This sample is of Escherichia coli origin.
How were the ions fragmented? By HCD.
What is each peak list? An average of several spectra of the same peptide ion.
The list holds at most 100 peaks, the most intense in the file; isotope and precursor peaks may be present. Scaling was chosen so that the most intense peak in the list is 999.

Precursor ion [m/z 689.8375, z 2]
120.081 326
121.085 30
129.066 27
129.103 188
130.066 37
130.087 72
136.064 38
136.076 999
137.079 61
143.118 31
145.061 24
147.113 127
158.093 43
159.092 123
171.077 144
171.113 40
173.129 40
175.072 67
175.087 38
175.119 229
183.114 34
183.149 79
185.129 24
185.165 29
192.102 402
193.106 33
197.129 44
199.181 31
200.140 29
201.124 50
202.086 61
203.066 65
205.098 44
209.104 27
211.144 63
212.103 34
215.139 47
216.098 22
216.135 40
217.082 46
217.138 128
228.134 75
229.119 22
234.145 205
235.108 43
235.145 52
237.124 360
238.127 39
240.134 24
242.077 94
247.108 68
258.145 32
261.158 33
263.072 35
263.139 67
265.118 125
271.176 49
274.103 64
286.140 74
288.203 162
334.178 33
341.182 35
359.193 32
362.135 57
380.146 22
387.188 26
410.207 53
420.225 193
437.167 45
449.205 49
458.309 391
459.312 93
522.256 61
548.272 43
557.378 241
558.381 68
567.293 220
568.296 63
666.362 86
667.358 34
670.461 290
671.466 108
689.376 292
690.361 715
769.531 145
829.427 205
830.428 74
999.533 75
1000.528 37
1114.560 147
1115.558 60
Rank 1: YTDGIYVFWSK [0.99]
Calculated mass: 1377.6605 Da | Share of listed intensity explained: 48% | Bonds covered: 9 of 10 | From protein: Membrane-bound lysozyme inhibitor of C-type lysozyme (mliC, P28224) | Location: 75-85 | Order not shown by the fragments: Y1-T2
Identified fragments: 147.113 y1, 234.145 y2, 420.225 y3, 567.293 y4, 666.362 y5, 829.427 y6, 999.533 y8, 1114.560 y9, 265.118 b2, 380.146 b3, 437.167 b4, 129.103 y1-H2O, 130.087 y1-NH3, 216.135 y2-H2O, 247.108 b2-H2O, 362.135 b3-H2O, 237.124 a2, 143.118 int GI-CO, 171.113 int GI, 217.082 int TD, 235.145 int YV-CO, 263.139 int YV, 274.103 int TDG, 286.140 int DGI, 334.178 int GIY, 387.188 int TDGI, 410.207 int YVF, 449.205 int DGIY, 120.081 immonium F, 136.076 immonium Y, 159.092 immonium W, 121.085 immonium F+i, 137.079 immonium Y+i, 238.127 a2+i, 568.296 y4+i, 667.358 y5+i, 830.428 y6+i, 1000.528 y8+i, 1115.558 y9+i